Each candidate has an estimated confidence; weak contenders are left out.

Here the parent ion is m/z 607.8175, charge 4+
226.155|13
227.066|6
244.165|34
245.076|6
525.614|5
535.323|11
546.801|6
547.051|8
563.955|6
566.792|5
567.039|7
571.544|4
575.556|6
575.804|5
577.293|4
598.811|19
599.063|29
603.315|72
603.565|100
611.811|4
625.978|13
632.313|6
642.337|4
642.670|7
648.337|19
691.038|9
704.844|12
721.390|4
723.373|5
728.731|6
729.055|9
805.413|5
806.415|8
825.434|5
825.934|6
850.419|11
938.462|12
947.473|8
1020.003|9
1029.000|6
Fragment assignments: y(2) +PK at 244.165 | y(4) +YK at 535.323 | y(6) +AD at 721.390 | y(16)^3 at 648.337 | y(17)^3 +K at 691.038 | y(18)^3 +I at 728.731 | y(18)^4 at 546.801 | y(19)^4 +D at 575.556 | b(2) +ED at 245.076 | b(16)^2 at 947.473 | b(17)^2 +Y at 1029.000 | y(2)-H2O at 226.155 | b(2)-H2O at 227.066 | b(16)-H2O^2 at 938.462 | b(17)-H2O^2 at 1020.003 | p-H2O^4 at 603.315 | p-NH3^4 at 603.565 | y(18)^4 isotope at 547.051 | y(19)^4 isotope at 575.804
Hits:
1) EDIKPLKRPRDEDDADYKPK, 0.90
Mods: none
Intensity explained: 66%
From protein: DNA topoisomerase 1 (TOP1, P11387)
Position in protein: 131-150
Taxon: Homo sapiens
Order not shown by the fragments: P5-D14, A15-D16, P19-K20

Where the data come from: Sample source (organism): Homo sapiens. Sample conditions: strain: U2OS; treatment: hydroxyurea; time: 2 h; extract: His10-SUMO-2 conjugate purification (denaturing). Proteins were subjected to digestion with trypsin. The spectra were recorded with HCD fragmentation.